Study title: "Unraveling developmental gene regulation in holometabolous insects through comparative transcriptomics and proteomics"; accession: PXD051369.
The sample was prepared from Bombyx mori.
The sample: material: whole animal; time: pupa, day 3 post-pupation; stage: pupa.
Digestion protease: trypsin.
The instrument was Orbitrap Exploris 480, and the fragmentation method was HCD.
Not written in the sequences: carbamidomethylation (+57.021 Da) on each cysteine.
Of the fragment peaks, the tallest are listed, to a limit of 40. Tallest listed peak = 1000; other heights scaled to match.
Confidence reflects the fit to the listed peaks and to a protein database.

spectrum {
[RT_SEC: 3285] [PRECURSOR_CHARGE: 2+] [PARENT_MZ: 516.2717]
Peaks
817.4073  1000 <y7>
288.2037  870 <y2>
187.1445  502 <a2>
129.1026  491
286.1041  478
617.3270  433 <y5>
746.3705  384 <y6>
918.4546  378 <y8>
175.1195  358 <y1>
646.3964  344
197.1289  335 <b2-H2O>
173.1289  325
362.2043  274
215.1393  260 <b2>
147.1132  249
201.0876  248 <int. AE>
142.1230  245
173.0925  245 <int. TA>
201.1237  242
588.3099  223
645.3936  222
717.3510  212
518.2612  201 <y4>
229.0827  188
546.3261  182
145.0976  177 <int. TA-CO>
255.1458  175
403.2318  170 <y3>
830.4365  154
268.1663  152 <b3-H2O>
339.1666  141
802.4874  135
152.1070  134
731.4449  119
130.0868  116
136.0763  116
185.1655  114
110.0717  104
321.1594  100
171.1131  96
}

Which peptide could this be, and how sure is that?
LTAEVDDLR (confidence 99%)